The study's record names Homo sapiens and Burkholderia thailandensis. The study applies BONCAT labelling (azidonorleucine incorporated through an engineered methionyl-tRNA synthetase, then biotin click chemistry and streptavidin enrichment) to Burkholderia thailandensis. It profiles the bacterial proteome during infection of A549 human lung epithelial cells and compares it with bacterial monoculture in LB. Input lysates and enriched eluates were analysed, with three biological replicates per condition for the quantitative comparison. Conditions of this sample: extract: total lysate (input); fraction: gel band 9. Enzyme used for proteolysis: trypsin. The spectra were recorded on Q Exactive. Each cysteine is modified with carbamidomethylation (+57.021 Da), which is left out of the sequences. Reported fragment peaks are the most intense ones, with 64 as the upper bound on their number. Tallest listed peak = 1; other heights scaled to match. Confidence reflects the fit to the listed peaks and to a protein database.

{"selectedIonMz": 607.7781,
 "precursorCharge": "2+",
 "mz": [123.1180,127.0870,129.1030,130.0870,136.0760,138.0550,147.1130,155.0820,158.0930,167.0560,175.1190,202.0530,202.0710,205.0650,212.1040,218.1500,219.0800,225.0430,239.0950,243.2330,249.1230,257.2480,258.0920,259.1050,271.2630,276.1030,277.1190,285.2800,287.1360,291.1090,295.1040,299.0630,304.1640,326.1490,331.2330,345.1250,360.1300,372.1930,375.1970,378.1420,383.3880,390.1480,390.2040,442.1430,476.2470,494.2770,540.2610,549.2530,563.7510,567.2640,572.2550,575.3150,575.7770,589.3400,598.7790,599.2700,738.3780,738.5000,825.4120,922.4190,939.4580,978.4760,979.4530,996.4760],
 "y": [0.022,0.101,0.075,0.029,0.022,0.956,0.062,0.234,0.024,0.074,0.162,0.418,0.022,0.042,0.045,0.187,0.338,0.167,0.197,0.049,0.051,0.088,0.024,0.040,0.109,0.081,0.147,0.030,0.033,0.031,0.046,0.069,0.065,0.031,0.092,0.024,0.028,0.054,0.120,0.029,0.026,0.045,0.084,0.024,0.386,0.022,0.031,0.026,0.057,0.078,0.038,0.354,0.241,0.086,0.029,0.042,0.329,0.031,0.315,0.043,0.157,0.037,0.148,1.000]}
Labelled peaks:
immonium Y: 136.0760
b2-CH4SO: 155.0820
y1-NH3: 158.0930
y1: 175.1190
M(ox)G internal: 205.0650
b3-CH4SO: 212.1040
b2: 219.0800
b3-H2O: 258.0920
GNS internal: 259.1050
b3: 276.1030
y2-NH3: 287.1360
y2: 304.1640
b4-CH4SO: 326.1490
y3: 375.1970
b4: 390.1480
y4: 476.2470
y10-CH4SO++: 540.2610
y10-NH3++: 563.7510
y10++: 572.2550
y5: 575.3150
prec-CH4SO++: 575.7770
prec-H2O++: 598.7790
prec-NH3++: 599.2700
y6: 738.3780
y7: 825.4120
y8-NH3: 922.4190
y8: 939.4580
y9-NH3: 979.4530
y9: 996.4760
Top hit: AM(ox)GNSYVTAER - firm
Molecular formula: C49H79N15O19S
Error: +1.6 ppm
Intensity explained: 56%
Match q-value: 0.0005
From protein: NlpB/DapX lipofamily protein (C7S16_0402, A0AAW9CZG2)
Position in protein: 161-171
Precursor neutral mass: 1213.542 Da
Order not fixed by the main ion series: none